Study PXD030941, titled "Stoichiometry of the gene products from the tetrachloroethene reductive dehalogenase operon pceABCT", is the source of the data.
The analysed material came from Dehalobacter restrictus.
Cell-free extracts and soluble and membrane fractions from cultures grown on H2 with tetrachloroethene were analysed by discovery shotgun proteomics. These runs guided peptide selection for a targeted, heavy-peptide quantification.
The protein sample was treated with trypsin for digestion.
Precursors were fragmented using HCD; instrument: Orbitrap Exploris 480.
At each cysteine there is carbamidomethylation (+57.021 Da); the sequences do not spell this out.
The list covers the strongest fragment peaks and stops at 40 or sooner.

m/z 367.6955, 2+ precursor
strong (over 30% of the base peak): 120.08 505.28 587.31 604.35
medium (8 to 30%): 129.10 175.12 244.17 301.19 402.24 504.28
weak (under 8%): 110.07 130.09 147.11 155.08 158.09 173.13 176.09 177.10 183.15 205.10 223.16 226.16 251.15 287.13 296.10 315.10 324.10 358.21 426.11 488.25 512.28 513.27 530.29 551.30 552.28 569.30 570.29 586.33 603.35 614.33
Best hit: FGQTGPK 99%
Mods: none | Molecular formula: C33H51N9O10 | Precursor mass error: +0.8 ppm | Bonds covered: 6 of 6 | Protein: 1,4-dihydroxy-2-naphthoyl-CoA synthase (menB, A0A857DKC2) | Position in protein: 147-153 | Protein's organism: Dehalobacter restrictus | Measured neutral mass: 733.376 Da | Order not shown by the fragments: none
Ions assigned:
y1	147.11
y2	244.17
y3	301.19
y4	402.24
y5	530.29
y6	587.31
b2	205.10
y1-H2O	129.10
y1-NH3	130.09
y2-H2O	226.16
y5-H2O	512.28
y5-NH3	513.27
y6-H2O	569.30
y6-NH3	570.29
a2	177.10
int GP	155.08
int GQT	287.13
immonium F	120.08